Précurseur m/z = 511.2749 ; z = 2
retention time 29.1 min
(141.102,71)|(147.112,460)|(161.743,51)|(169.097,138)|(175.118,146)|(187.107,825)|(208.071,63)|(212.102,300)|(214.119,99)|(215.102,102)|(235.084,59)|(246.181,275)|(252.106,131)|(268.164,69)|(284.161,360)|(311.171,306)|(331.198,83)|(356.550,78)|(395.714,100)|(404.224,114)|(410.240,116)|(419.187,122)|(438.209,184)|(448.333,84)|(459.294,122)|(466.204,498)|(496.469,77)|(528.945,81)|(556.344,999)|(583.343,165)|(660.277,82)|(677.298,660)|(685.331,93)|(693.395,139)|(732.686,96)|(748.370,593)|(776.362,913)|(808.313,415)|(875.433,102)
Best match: DVNHPNVVK
Probability correct: 99%
Chemical formula: C44H72N14O14
Monoisotopic mass: 1020.5352 Da
Bond coverage: 6 of 8
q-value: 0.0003
Source protein: Mitogen-activated protein kinase kinase 4 (MKK4, O80397)
Protein positions: 131-139
Organism: Arabidopsis thaliana
Measured neutral mass: 1020.535 Da
Residues whose order the peaks leave open: D1-V2, N3-H4
Identified fragments: 147.11 is y1; 187.11 is a2; 212.10 is internal PN; 214.12 is internal VN; 215.10 is b2; 246.18 is y2; 252.11 is internal NH; 311.17 is internal PNV; 395.71 is y7-NH3 2+; 404.22 is y7 2+; 410.24 is internal PNVV; 438.21 is a4; 459.29 is y4; 466.20 is b4; 556.34 is y5; 660.28 is b6-NH3; 677.30 is b6; 748.37 is a7; 776.36 is b7; 875.43 is b8

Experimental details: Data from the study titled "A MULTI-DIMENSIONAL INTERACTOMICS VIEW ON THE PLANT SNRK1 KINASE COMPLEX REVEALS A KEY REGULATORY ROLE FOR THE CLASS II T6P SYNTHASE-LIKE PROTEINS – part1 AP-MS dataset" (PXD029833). Sample: Arabidopsis thaliana. Protein cleavage by trypsin.